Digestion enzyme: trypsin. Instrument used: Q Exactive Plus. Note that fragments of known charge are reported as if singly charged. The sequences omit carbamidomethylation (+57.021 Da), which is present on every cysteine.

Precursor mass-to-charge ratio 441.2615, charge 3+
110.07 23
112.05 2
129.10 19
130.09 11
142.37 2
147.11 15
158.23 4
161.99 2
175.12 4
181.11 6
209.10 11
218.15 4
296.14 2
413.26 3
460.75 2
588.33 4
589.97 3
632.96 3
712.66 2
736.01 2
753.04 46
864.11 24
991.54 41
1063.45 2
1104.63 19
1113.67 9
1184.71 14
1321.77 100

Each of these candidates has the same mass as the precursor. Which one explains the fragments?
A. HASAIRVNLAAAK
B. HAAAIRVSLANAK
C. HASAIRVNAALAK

C, namely HASAIRVNAALAK. Matches (b and y ions) = 7 for A, 7 for B and 9 for C.

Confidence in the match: 0.99
Peak identities:
110.07: H immonium
129.10: y1-H2O
130.09: y1-NH3
147.11: y1
181.11: a2
209.10: b2
218.15: y2
460.75: b9 2+
588.33: b12 2+
991.54: b10
1104.63: b11
1113.67: y11
1184.71: y12
1321.77: precursor